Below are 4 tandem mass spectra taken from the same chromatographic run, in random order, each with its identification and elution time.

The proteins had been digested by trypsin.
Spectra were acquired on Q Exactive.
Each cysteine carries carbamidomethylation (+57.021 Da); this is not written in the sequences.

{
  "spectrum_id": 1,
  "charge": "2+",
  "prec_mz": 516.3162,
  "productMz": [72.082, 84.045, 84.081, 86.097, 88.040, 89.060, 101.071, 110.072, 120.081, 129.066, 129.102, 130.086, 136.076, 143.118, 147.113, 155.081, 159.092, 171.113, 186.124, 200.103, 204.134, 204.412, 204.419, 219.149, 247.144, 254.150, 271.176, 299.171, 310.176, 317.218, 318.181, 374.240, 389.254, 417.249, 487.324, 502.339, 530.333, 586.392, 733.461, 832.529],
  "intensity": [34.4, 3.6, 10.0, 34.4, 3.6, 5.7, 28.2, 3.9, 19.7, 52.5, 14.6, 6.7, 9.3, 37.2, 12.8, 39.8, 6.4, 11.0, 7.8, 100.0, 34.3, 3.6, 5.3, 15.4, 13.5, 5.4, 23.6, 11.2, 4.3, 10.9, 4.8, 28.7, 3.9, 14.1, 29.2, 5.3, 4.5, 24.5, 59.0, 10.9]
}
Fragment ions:
mz,ion
72.08,imm V
84.08,imm K-NH3
86.10,imm L/I
101.07,a(2)
120.08,imm F
129.07,b(2)
129.10,y(1)-H2O
130.09,y(1)-NH3
143.12,int(AV-CO)
147.11,y(1)
171.11,int(AV)
186.12,y(2)-H2O
200.10,b(3)
204.13,y(2)
219.15,int(VF-CO)
247.14,int(VF)
271.18,a(4)
299.17,b(4)
317.22,y(3)
318.18,int(AVF)
374.24,y(4)
417.25,int(AVFV)
487.32,y(5)
586.39,y(6)
733.46,y(7)
832.53,y(8)
Leading candidate: GAAVFVLGIGK
Chance of being right: 0.99
RT: 75.7 min

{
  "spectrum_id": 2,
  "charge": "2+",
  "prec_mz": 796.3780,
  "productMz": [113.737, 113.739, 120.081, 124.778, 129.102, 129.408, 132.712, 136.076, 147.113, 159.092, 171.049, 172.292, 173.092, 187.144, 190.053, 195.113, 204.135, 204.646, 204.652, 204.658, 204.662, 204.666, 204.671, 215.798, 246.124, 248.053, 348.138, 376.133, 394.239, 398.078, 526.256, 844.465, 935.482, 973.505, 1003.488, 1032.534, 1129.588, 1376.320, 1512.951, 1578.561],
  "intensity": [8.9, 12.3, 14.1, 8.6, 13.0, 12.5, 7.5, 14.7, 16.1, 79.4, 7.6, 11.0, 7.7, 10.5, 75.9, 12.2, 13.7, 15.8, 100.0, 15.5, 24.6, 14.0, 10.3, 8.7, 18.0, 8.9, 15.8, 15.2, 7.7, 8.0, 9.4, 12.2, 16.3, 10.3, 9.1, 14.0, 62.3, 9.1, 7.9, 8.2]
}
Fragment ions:
mz,ion
129.10,y(1)-H2O
136.08,imm Y
147.11,y(1)
159.09,imm W
190.05,b(1)
195.11,int(PP)
204.14,y(2)
348.14,a(2)
376.13,b(2)
935.48,y(8)
1032.53,y(9)
1129.59,y(10)
Leading candidate: (+42.01)-M(+15.99)WSPPPKYDDLGK
Chance of being right: 0.99
RT: 62.2 min

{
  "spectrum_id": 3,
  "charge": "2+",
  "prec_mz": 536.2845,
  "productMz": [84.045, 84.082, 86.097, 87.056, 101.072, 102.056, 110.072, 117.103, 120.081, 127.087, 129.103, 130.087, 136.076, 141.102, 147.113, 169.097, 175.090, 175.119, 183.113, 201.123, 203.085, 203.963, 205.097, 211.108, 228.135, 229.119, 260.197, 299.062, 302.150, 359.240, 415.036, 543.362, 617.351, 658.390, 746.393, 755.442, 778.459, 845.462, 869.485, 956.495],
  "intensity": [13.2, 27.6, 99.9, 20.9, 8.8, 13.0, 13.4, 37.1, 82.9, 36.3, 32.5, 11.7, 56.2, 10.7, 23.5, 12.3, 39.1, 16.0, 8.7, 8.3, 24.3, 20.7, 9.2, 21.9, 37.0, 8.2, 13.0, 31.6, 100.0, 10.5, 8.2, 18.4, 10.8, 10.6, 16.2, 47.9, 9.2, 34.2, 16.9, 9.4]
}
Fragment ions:
mz,ion
86.10,imm L/I
87.06,imm N
175.09,a(2)
175.12,y(1)
203.09,b(2)
359.24,y(3)
543.36,y(5)
658.39,y(6)
755.44,y(7)
869.49,y(8)
Leading candidate: AMNPDAILAR
Chance of being right: 0.99
RT: 59.5 min

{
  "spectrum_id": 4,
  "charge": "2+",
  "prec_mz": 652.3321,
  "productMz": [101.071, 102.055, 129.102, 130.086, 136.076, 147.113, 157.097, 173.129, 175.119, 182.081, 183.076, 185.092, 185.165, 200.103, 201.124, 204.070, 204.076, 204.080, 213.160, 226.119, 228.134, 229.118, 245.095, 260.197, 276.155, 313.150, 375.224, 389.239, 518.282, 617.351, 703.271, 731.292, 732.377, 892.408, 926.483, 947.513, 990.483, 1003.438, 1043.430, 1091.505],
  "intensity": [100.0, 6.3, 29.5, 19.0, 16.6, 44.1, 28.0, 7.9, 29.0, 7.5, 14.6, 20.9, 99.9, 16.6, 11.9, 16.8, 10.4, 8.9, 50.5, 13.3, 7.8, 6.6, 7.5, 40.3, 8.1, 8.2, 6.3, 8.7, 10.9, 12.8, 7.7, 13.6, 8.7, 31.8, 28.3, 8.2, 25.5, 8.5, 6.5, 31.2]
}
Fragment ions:
mz,ion
101.07,imm Q
102.06,imm E
129.10,y(1)-H2O
130.09,y(1)-NH3
147.11,y(1)
185.17,a(2)
213.16,b(2)
276.16,y(2)
389.24,y(3)
518.28,y(4)
617.35,y(5)
732.38,y(6)
892.41,y(7)
1003.44,y(8)-NH3
1091.51,y(9)
Leading candidate: LVAQCDVEIEK
Chance of being right: 0.99
RT: 46.5 min